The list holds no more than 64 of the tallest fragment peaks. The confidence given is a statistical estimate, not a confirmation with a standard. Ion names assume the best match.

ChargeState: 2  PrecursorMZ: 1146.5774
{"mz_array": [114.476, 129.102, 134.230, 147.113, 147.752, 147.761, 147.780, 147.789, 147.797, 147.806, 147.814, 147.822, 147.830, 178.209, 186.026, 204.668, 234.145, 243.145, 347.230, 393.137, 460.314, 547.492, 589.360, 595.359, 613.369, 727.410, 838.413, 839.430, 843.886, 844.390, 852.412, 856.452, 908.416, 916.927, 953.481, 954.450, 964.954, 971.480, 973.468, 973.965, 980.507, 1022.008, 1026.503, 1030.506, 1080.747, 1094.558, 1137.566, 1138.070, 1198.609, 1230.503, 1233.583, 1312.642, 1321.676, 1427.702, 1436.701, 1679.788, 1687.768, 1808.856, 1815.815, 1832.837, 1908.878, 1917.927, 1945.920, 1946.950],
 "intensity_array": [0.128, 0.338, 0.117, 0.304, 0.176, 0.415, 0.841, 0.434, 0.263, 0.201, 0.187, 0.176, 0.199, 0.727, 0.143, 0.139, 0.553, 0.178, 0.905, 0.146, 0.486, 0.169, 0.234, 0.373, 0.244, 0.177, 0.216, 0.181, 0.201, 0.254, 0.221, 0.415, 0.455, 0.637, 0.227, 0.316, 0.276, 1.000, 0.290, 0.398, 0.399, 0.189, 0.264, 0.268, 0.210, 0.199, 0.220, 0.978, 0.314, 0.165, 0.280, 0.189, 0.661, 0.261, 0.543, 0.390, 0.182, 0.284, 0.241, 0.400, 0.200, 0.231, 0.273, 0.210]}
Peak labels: 147.11 is y1, 234.15 is y2, 347.23 is y3, 460.31 is y4, 589.36 is y5, 980.51 is y8, 1094.56 is y9, 1321.68 is y11, 1436.70 is y12, 1679.79 is y14, 613.37 is b5, 727.41 is b6, 856.45 is b7, 971.48 is b8, 1198.61 is b10, 1312.64 is b11, 852.41 is b14++, 1832.84 is b15, 916.93 is b15++, 1945.92 is b16, 973.47 is b16++, 129.10 is y1-H2O, 595.36 is b5-H2O, 839.43 is b7-NH3, 954.45 is b8-NH3, 843.89 is b14-NH3++, 1815.82 is b15-NH3, 908.42 is b15-NH3++, 964.95 is b16-NH3++, 1917.93 is a16, 1137.57 is p-H2O++, 1138.07 is p-NH3++, 243.15 is internal NK, 844.39 is b14-NH3++ isotope, 973.97 is b16++ isotope, 1946.95 is b16 isotope
Sequence: KLNKENEN[Deamidated]NINNNYEIISK
Probability: 99%
Elemental formula: C97H158N28O36; Theoretical neutral mass: 2291.1394 Da; Precursor error: +0.4 ppm; Intensity explained: 66%; Measured neutral mass: 2291.140 Da

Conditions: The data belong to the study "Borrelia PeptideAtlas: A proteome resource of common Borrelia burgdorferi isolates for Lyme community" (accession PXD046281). Taxonomy: Borreliella burgdorferi. Sample conditions: run type: fraction series; strain: B31-5A4; extract: total proteome, high pH reversed-phase fractionation; fraction: fraction 10.